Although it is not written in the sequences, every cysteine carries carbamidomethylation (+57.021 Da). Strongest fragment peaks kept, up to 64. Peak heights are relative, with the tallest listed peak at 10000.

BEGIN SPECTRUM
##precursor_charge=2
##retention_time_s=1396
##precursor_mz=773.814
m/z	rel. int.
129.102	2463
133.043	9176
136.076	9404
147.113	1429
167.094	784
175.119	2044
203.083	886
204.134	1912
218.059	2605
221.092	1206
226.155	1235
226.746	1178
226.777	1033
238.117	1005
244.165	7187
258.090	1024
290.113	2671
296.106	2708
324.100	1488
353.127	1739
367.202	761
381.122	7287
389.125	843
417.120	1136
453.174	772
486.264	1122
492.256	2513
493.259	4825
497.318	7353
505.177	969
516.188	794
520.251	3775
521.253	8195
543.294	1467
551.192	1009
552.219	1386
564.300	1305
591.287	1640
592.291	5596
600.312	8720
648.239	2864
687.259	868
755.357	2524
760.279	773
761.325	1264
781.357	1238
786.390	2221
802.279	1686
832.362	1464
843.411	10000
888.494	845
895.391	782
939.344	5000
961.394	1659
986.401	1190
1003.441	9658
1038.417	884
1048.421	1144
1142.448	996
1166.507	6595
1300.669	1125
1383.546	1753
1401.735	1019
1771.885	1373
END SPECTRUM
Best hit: YGCYCGWGGGGQPK 0.99
Mods: only the fixed ones
Molecular formula: C67H91N19O20S2
Calculated mass: 1545.6129 Da
Share of listed intensity explained: 52%
Neutral mass: 1545.613 Da
Ion assignments: 843.411 is y(9), 1003.441 is y(10), 136.076 is immonium Y, 133.043 is immonium C(cam), 600.312 is y(7), 381.122 is b(3), 244.165 is y(2), 1166.507 is y(11), 296.106 is internal-CY-28, 218.059 is internal-GC, 129.102 is y(1)-18, 786.390 is y(8), 1383.546 is y(13), 353.127 is a(3), 324.100 is internal-CY, 543.294 is y(6), 147.113 is y(1), 226.155 is y(2)-18, 221.092 is b(2), 486.264 is y(5), 203.083 is b(2)-18

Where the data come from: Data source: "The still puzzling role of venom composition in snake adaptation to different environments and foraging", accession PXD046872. Sample conditions: material: venom (pooled per species); extract: in-solution tryptic digest (FASP); setting: wild-caught, Amazon rainforest. The protease used was trypsin. Spectra from Orbitrap Exploris 480.